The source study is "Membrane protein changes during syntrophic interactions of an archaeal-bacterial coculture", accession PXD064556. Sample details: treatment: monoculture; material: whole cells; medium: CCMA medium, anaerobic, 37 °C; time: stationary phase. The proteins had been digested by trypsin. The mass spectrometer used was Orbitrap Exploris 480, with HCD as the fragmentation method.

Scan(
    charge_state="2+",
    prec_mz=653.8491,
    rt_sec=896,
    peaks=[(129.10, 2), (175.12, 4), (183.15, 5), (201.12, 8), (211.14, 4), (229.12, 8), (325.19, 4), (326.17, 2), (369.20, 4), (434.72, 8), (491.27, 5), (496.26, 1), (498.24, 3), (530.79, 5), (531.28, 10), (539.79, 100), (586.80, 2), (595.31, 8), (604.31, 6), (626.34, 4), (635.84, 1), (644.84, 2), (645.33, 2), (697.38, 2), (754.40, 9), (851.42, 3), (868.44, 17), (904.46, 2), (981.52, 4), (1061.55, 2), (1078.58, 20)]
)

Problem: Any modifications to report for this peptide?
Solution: None.

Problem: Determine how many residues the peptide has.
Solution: It contains 12 residues.

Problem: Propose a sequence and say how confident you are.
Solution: {"VEPLNGAKEGHR": "99%"}

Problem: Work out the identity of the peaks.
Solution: [(175.12, "y1"), (183.15, "PL-CO internal"), (201.12, "a2"), (211.14, "PL internal"), (229.12, "b2"), (325.19, "PLN internal"), (326.17, "b3"), (369.20, "y3"), (434.72, "y8(2+)"), (491.27, "y9(2+)"), (498.24, "y4"), (530.79, "y10-H2O(2+)"), (531.28, "y10-NH3(2+)"), (539.79, "y10(2+)"), (595.31, "y11-H2O(2+)"), (604.31, "y11(2+)"), (626.34, "y5"), (644.84, "prec-H2O(2+)"), (645.33, "prec-NH3(2+)"), (697.38, "y6"), (754.40, "y7"), (851.42, "y8-NH3"), (868.44, "y8"), (981.52, "y9"), (1061.55, "y10-NH3"), (1078.58, "y10")]

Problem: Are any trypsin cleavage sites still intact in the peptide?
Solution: 1 missed: after K8.